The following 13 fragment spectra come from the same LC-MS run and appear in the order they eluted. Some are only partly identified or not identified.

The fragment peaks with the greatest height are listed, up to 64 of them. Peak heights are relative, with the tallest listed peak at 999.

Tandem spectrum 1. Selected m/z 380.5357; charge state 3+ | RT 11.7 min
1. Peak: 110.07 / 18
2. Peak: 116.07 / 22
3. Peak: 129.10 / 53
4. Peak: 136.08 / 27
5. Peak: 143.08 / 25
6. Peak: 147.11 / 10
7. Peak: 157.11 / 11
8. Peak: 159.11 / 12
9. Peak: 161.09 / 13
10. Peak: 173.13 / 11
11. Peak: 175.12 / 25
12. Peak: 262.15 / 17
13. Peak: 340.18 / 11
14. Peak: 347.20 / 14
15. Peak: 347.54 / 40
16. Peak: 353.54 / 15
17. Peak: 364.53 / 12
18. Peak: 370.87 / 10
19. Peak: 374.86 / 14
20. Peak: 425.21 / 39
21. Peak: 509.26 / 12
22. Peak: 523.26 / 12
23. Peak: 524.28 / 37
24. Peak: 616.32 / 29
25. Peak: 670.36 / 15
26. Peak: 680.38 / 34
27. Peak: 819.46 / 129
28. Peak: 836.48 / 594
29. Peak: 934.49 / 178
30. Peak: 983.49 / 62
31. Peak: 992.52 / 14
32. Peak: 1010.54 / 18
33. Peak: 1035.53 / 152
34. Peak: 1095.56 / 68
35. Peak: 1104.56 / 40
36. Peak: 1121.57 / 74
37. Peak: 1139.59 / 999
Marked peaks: 175.12 y1 +R, 262.15 y2 +S, 425.21 y3 +Y, 524.28 y4 +V, 680.38 y5 +R, 836.48 y6 +R, 616.32 b5, 157.11 y1-H2O, 819.46 y6-NH3, 934.49 y7-NH3, 1035.53 y8-NH3, 161.09 a2, 374.86 precursor-NH3+++, 1139.59 precursor, 136.08 Imm-Y
Ranked matches:
1. STDRRVYSR, very high, 99%

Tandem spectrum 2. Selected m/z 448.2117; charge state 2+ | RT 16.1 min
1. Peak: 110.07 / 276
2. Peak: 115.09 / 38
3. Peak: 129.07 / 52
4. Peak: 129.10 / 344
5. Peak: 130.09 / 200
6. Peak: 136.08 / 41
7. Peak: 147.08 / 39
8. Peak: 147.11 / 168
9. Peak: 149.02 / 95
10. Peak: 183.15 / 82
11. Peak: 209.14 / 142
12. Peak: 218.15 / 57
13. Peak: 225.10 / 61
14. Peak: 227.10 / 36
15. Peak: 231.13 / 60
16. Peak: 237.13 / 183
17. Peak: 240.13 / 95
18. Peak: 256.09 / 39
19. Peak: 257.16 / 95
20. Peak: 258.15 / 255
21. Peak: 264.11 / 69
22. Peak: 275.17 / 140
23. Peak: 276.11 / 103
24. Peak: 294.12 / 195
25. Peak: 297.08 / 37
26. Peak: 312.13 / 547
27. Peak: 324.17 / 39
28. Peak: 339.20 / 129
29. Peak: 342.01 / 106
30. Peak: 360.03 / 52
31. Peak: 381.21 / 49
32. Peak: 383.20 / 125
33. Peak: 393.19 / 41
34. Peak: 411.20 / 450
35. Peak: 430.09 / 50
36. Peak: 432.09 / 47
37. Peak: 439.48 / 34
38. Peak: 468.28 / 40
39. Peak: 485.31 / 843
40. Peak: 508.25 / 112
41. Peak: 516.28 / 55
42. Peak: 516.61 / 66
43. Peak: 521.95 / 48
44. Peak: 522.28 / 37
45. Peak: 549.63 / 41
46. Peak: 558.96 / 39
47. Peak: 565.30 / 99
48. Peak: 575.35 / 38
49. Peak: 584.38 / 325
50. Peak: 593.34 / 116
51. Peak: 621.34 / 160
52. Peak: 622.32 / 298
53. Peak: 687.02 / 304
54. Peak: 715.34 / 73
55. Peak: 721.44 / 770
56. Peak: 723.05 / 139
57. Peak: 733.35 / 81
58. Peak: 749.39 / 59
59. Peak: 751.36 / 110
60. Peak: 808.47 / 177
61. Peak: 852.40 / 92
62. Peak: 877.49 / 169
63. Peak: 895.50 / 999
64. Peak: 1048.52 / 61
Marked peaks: 147.11 y1 +K, 218.15 y2 +A, 381.21 y3 +Y, 565.30 y5 +PS, 622.32 y6 +G, 751.36 y7 +E, 129.10 y1-H2O, 130.09 y1-NH3, 733.35 y7-H2O, 256.09 b3-H2O, 136.08 Imm-Y
Ranked matches:
1. GSEGPSYAK, high, 90%
Likely also present: SSHVPIQK (2+, m/z 448.25): 275.17 y2, 312.13 b3, 411.20 b4, 485.31 y4, 508.25 b5, 584.38 y5, 621.34 b6, 721.44 y6, 749.39 b7, 808.47 y7

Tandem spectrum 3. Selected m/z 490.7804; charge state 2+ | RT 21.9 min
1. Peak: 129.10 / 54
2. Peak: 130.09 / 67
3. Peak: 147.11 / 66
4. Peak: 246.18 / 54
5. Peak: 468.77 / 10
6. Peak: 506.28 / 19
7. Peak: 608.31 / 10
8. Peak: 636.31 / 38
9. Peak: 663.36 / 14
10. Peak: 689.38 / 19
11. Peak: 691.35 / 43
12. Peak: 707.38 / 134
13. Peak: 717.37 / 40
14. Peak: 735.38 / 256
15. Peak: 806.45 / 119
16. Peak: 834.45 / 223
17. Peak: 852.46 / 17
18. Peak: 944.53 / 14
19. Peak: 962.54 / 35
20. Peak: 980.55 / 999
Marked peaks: 147.11 y1 +K, 246.18 y2 +V, 636.31 b6, 735.38 b7 +V, 834.45 b8 +V, 129.10 y1-H2O, 130.09 y1-NH3, 717.37 b7-H2O, 608.31 a6, 707.38 a7, 806.45 a8, 980.55 precursor
Ranked matches:
1. GTGRYTVVK, high, 90%

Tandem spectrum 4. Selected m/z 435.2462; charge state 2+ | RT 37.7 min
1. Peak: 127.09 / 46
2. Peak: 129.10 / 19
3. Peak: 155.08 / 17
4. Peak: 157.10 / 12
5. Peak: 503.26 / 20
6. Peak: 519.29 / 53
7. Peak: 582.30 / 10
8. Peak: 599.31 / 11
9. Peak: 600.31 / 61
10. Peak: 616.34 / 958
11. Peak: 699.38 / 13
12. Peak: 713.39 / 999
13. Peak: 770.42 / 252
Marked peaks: 519.29 y5, 616.34 y6 +P, 713.39 y7 +P, 770.42 y8 +G, 157.10 b2 +VG, 599.31 y6-NH3, 129.10 a2, 127.09 internal-GP-CO, 155.08 internal-GP, 582.30 internal-PPGRSS
Ranked matches:
1. VGPPGRSSL, very high, 99%

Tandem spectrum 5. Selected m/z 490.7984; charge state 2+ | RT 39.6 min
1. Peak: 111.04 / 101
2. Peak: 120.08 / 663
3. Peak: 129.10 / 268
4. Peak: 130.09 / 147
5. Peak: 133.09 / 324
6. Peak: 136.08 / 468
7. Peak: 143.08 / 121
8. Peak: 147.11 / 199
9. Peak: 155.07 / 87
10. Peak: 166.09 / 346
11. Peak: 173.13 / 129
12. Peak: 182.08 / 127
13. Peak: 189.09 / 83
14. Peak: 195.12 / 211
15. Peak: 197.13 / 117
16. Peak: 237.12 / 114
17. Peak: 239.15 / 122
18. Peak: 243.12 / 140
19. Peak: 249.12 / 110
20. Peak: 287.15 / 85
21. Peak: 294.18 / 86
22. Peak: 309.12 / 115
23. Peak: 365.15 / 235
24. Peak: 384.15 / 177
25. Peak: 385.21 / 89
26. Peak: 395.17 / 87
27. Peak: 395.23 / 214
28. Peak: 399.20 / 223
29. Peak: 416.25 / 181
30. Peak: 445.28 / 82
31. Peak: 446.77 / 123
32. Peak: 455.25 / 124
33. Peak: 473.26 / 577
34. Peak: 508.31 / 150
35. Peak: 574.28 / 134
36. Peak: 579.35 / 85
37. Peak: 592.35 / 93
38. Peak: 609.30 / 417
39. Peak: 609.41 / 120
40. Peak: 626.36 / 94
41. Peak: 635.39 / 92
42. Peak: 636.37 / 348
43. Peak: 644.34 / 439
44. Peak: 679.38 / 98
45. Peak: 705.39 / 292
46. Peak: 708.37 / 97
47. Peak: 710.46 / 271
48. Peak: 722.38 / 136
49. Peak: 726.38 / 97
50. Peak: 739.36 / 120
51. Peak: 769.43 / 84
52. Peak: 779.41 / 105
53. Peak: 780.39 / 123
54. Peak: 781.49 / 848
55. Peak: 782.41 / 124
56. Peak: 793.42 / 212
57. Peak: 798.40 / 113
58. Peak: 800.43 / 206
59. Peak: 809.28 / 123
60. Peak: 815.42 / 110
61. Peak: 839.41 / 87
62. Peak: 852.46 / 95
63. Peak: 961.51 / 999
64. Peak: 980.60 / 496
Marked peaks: 147.11 y1 +K, 609.41 y5, 710.46 y6 +T, 781.49 y7 +A, 129.10 y1-H2O, 130.09 y1-NH3, 446.77 y8-NH3++
Ranked matches:
1. AQATVLHLK, high, 90%
Likely also present: QSQGAITFK (2+, m/z 490.27): 294.18 y2, 395.23 y3, 508.31 y4, 579.35 y5, 636.37 y6

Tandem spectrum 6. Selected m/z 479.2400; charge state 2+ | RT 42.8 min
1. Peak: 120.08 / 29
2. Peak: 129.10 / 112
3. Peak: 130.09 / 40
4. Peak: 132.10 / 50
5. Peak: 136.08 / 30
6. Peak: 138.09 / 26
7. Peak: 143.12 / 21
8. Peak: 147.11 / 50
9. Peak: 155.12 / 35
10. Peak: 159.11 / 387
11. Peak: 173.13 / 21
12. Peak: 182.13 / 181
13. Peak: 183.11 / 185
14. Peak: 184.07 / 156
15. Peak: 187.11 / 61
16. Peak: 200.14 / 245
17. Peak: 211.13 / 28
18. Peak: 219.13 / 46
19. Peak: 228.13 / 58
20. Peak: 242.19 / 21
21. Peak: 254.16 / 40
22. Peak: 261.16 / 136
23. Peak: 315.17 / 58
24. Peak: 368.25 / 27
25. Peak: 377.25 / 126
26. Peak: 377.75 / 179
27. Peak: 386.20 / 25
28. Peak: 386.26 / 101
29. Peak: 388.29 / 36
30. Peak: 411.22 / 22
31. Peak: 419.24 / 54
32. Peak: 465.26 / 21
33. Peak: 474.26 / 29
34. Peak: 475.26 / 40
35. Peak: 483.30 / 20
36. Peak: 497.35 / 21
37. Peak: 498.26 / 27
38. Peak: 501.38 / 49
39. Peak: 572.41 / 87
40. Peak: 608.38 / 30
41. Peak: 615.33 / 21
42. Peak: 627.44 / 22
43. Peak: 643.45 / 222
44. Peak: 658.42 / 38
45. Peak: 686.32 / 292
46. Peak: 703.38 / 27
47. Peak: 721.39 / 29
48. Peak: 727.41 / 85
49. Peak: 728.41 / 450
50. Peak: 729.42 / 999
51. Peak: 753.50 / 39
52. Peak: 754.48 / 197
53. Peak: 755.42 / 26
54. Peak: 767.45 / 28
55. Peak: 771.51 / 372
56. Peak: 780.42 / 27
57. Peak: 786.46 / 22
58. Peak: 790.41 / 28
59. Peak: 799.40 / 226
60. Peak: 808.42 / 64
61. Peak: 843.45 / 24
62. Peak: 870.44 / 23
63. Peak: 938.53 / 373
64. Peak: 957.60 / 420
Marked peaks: 147.11 y1 +K, 411.22 y3 +TY, 498.26 y4 +S, 686.32 y6 +GM, 799.40 y7 +L, 870.44 y8 +A, 129.10 y1-H2O, 130.09 y1-NH3, 136.08 Imm-Y
Ranked matches:
1. SALGMSTYK, high, 90%
Likely also present: SVQAALKLK (2+, m/z 479.31): 187.11 b2, 315.17 b3, 386.20 b4, 388.29 y3, 501.38 y4, 572.41 y5, 643.45 y6, 771.51 y7

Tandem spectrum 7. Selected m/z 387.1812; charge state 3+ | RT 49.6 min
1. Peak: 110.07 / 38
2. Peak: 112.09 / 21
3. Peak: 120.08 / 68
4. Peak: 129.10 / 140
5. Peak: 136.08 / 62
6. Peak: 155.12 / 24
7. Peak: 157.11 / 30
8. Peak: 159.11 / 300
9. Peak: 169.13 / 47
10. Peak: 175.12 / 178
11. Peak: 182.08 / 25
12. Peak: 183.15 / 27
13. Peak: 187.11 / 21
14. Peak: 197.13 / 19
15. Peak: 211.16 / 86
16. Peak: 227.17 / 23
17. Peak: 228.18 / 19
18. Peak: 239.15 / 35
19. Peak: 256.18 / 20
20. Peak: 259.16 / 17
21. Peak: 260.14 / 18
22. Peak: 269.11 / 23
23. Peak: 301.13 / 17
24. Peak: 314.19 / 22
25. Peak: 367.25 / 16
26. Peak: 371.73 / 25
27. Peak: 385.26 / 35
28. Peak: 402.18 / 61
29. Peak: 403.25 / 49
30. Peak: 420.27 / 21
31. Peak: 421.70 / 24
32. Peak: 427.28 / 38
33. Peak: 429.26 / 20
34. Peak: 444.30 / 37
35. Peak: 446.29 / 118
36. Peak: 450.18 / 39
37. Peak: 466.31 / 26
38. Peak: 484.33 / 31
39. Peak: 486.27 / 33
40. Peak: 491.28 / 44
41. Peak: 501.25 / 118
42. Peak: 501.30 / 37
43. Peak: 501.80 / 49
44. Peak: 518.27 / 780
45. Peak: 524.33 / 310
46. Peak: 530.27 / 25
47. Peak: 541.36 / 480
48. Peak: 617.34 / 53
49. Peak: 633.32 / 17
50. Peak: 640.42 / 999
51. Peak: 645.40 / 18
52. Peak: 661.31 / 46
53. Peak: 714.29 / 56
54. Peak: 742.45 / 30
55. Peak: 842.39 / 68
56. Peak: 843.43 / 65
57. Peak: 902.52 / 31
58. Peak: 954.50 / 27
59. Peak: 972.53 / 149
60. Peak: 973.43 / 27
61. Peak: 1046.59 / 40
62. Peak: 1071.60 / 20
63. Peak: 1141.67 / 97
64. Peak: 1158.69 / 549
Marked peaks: 182.08 y1 +Y, 450.18 y3 +HM, 714.29 y5 +TY, 842.39 y6 +K, 421.70 y6++, 973.43 y7 +M, 187.11 b2 +SV, 159.11 a2, 110.07 Imm-H, 136.08 Imm-Y
Ranked matches:
1. SVMKTYHMY, high, 90%
Likely also present: RVFDVPIRR (3+, m/z 386.57): 175.12 y1, 256.18 b2, 403.25 b3, 444.30 y3, 518.27 b4, 541.36 y4, 617.34 b5, 640.42 y5, 902.52 y7

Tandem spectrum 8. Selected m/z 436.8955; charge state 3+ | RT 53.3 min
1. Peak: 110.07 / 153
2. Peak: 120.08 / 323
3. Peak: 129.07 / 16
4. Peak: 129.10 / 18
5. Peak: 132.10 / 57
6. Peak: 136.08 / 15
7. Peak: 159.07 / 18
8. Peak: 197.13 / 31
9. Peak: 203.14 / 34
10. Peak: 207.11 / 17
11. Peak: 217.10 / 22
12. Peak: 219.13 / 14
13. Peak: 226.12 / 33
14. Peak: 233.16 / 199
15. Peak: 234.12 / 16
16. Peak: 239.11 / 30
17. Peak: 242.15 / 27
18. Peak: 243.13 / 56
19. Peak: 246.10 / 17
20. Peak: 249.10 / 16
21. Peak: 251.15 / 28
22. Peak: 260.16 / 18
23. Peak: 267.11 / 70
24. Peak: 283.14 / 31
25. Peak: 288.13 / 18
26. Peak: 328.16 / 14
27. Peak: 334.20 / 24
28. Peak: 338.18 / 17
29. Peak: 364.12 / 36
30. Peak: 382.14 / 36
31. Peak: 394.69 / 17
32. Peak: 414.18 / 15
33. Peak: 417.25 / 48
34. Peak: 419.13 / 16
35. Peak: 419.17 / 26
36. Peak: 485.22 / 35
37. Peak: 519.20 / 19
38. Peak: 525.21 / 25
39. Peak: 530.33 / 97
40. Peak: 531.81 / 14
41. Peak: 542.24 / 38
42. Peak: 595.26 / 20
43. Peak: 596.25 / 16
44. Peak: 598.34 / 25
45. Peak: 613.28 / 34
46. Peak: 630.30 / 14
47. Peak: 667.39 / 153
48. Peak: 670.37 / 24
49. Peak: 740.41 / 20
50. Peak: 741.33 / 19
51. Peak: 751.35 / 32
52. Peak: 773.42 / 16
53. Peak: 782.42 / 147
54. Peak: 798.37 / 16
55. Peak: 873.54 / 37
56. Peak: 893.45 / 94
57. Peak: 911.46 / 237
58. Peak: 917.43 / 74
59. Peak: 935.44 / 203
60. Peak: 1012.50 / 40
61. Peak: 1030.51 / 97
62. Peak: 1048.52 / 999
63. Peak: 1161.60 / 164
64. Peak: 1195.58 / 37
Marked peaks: 132.10 y1 +L, 417.25 y3 +RE, 530.33 y4 +L, 667.39 y5 +H, 334.20 y5++, 782.42 y6 +D, 911.46 y7 +E, 1161.60 y9 +IH, 243.13 y2-H2O, 893.45 y7-H2O, 233.16 a2, 239.11 internal-HE-CO, 249.10 internal-HE-H2O, 251.15 internal-IH, 267.11 internal-HE, 364.12 internal-HED-H2O, 382.14 internal-HED, 519.20 internal-HEDH, 110.07 Imm-H, 120.08 Imm-F
Ranked matches:
1. FIHEDHLREL, very high, 99%

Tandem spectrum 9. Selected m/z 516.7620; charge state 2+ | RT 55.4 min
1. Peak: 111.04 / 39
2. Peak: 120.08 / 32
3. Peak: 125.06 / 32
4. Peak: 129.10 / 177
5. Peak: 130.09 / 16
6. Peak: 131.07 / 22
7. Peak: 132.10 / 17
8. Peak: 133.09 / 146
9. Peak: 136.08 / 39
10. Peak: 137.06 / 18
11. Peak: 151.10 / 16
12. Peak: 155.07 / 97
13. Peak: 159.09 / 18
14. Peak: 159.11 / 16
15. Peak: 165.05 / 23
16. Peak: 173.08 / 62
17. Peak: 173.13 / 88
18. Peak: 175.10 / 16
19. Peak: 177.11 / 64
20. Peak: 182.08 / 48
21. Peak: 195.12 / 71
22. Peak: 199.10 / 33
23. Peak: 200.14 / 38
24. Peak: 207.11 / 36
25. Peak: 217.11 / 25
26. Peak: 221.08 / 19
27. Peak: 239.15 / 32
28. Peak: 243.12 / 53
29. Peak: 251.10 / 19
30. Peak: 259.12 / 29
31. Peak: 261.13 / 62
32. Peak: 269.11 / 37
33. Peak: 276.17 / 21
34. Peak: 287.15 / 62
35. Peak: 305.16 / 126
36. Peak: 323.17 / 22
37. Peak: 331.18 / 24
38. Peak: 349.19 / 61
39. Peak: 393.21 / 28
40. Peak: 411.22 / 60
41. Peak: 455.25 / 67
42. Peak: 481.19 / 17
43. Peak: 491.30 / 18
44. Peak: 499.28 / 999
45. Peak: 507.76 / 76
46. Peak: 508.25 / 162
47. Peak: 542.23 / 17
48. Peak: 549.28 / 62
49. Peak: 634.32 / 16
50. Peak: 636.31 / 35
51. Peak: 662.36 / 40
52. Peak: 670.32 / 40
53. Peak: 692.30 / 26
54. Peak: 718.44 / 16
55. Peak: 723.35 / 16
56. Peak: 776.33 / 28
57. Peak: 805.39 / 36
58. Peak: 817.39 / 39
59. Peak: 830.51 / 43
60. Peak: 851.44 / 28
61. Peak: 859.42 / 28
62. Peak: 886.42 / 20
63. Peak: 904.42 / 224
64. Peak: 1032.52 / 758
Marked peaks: 182.08 y1 +Y, 269.11 y2 +S, 542.23 y4 +WS, 670.32 y5 +K, 817.39 y6 +F, 904.42 y7 +S, 491.30 b4, 851.44 b7 +WSS, 251.10 y2-H2O, 886.42 y7-H2O, 507.76 precursor-H2O++, 508.25 precursor-NH3++, 1032.52 precursor, 120.08 Imm-F, 136.08 Imm-Y, 159.09 Imm-W
Ranked matches:
1. KSFKWSSY, very high, 99%

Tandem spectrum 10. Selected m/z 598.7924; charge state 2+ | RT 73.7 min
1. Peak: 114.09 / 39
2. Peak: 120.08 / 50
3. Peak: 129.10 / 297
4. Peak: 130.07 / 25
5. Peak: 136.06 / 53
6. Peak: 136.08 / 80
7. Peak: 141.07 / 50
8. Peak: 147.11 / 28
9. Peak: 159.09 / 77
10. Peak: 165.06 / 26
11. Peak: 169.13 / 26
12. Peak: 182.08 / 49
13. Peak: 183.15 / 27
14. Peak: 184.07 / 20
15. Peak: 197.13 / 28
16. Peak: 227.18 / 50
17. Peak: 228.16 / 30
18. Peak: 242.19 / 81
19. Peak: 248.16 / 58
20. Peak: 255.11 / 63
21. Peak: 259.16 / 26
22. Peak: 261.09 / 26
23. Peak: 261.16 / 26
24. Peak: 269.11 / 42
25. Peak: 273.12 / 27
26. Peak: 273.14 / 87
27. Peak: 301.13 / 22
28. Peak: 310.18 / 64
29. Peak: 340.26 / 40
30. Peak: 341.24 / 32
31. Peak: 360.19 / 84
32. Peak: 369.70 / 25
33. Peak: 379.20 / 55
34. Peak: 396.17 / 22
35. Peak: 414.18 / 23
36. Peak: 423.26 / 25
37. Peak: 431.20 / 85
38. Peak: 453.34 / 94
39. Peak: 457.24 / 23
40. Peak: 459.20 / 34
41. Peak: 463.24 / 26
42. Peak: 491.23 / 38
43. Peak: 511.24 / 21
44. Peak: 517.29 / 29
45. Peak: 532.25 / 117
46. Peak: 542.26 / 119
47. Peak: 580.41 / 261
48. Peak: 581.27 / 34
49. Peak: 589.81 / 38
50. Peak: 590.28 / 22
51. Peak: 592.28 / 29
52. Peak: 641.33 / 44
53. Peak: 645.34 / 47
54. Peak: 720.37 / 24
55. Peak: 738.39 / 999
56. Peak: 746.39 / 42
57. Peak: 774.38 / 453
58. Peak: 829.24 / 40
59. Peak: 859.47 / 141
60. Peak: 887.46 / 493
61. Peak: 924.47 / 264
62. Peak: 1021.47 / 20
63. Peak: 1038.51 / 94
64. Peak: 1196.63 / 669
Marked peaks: 147.11 y1 +K, 248.16 y2 +T, 379.20 y3 +M, 542.26 y4 +Y, 641.33 y5 +V, 738.39 y6 +P, 369.70 y6++, 924.47 y7 +W, 1038.51 y8 +N, 273.12 b3 +GTN, 459.20 b4 +W, 129.10 y1-H2O, 720.37 y6-H2O, 511.24 y8-NH3++, 141.07 b2-H2O, 255.11 b3-H2O, 431.20 a4, 590.28 precursor-NH3++, 360.19 internal-PVY, 491.23 internal-PVYM, 592.28 internal-PVYMT, 136.08 Imm-Y, 159.09 Imm-W
Ranked matches:
1. GTNWPVYMTK, very high, 99%

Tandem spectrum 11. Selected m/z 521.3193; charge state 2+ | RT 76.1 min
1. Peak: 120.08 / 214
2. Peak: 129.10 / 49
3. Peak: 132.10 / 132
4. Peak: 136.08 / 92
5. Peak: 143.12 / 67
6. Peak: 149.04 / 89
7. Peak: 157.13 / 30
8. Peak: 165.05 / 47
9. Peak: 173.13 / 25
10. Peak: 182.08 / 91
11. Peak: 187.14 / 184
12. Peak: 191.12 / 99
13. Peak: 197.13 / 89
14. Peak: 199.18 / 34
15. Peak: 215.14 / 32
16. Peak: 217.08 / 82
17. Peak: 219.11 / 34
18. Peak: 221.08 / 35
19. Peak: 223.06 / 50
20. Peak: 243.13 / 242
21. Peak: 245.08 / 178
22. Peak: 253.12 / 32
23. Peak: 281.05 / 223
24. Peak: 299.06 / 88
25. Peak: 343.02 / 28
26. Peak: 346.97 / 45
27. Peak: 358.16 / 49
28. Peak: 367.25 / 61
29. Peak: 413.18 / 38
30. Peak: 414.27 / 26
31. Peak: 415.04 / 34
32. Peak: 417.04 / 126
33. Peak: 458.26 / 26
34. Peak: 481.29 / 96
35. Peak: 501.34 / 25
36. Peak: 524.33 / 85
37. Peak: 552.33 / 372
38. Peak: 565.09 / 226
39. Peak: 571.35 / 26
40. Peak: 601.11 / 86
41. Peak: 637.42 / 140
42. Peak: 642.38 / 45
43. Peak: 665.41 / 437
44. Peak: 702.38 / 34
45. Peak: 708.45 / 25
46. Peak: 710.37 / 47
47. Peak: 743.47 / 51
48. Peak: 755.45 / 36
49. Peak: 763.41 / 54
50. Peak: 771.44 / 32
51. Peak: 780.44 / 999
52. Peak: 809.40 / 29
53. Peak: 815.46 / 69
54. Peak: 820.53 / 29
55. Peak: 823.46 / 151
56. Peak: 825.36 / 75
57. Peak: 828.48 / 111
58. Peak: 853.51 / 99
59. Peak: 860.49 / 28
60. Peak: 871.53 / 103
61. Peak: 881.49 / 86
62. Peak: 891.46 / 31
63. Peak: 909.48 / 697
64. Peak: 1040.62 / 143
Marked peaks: 501.34 y4, 743.47 y6 +EL, 871.53 y7 +Q, 129.10 y1-H2O, 853.51 y7-H2O, 143.12 a2
Ranked matches:
1. AVQELLQLK, moderate, 70%
Likely also present: RPINALDEL (2+, m/z 520.79): 132.10 y1, 367.25 b3, 481.29 b4, 552.33 b5, 665.41 b6, 780.44 b7, 909.48 b8

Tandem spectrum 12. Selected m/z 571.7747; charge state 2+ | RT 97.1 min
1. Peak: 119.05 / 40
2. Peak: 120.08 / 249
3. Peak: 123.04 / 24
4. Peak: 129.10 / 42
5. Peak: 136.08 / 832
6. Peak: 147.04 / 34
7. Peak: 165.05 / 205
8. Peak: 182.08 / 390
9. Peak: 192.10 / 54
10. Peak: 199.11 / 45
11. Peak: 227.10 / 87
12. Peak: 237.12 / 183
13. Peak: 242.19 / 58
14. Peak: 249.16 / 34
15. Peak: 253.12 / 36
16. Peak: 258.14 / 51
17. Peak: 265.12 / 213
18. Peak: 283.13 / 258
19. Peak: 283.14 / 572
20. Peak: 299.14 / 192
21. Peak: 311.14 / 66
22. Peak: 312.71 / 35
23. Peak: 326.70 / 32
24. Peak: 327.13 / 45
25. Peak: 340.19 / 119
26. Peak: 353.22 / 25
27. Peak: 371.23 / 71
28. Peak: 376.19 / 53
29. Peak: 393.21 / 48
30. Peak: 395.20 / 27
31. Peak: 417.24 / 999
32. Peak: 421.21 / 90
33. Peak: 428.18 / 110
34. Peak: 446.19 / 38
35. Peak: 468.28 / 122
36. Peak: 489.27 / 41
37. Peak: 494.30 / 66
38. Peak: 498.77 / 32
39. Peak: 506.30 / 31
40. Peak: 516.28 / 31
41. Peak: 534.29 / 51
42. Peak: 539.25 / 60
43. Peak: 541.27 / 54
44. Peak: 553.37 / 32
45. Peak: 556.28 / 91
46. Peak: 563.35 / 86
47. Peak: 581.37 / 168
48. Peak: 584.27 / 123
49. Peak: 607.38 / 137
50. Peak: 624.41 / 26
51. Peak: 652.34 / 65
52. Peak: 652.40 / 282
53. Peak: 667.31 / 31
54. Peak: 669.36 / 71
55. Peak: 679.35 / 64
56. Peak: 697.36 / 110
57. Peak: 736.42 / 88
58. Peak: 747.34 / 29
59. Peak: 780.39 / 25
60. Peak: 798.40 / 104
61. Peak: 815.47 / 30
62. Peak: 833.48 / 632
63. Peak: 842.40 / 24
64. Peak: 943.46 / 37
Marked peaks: 182.08 y1 +Y, 283.13 y2 +T, 446.19 y3 +Y, 327.13 b2 +YY, 584.27 b5 +SGL, 697.36 b6 +I, 265.12 y2-H2O, 428.18 y3-H2O, 541.27 y4-H2O, 798.40 y7-H2O, 679.35 b6-H2O, 842.40 b7-H2O, 943.46 b8-H2O, 299.14 a2, 556.28 a5, 669.36 a6, 258.14 internal-SGL, 371.23 internal-SGLI, 421.21 internal-YSGL, 136.08 Imm-Y
Ranked matches:
1. YYSGLIYTY, very high, 99%
Likely also present: FYPELKLAY (2+, m/z 572.31): 253.12 y2, 311.14 b2, 494.30 y4, 607.38 y5, 736.42 y6, 833.48 y7

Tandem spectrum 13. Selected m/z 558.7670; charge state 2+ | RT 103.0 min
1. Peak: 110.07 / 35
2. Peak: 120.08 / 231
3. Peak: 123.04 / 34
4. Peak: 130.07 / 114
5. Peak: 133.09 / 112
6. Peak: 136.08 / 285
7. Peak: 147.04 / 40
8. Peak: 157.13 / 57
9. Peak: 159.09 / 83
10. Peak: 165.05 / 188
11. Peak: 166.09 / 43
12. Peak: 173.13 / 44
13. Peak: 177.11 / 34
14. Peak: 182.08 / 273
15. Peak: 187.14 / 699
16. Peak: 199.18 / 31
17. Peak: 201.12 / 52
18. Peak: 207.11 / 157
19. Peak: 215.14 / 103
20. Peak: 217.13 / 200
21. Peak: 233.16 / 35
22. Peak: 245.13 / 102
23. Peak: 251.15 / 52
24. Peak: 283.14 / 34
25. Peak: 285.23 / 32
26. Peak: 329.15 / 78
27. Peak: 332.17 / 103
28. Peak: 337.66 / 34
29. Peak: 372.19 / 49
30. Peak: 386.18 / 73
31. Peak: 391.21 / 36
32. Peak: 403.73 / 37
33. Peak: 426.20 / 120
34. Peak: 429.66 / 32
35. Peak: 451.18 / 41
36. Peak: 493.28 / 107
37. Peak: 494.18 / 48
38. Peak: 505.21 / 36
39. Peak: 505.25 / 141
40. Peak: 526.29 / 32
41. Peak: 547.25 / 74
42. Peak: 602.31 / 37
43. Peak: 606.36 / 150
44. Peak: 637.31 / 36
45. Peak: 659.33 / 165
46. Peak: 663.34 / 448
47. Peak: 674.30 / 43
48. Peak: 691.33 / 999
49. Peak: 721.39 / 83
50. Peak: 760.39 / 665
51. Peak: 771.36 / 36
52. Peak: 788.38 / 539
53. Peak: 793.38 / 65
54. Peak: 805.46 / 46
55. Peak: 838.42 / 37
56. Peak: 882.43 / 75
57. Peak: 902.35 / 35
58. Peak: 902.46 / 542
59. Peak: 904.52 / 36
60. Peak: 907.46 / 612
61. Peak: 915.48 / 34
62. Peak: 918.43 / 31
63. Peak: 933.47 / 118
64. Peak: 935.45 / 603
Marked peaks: 182.08 y1 +Y, 329.15 y2 +F, 426.20 y3 +P, 882.43 y6 +RNW, 391.21 b3 +SFR, 505.25 b4 +N, 691.33 b5 +W, 788.38 b6 +P, 935.45 b7 +F, 674.30 b5-NH3, 337.66 b5-NH3++, 771.36 b6-NH3, 386.18 b6-NH3++, 918.43 b7-NH3, 207.11 a2, 663.34 a5, 760.39 a6, 907.46 a7, 217.13 internal-PF-CO, 245.13 internal-PF, 120.08 Imm-F, 136.08 Imm-Y, 159.09 Imm-W
Ranked matches:
1. SFRNWPFY, very high, 99%

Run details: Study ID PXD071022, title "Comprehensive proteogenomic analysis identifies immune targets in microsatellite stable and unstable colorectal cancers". Taxonomy: Homo sapiens. Experimental condition: material: primary tumor tissue (colon); clinical group: colorectal adenocarcinoma; extract: HLA class I peptides (W6/32 immunoprecipitation). Protease digestion: not performed. Spectra from Orbitrap Ascend.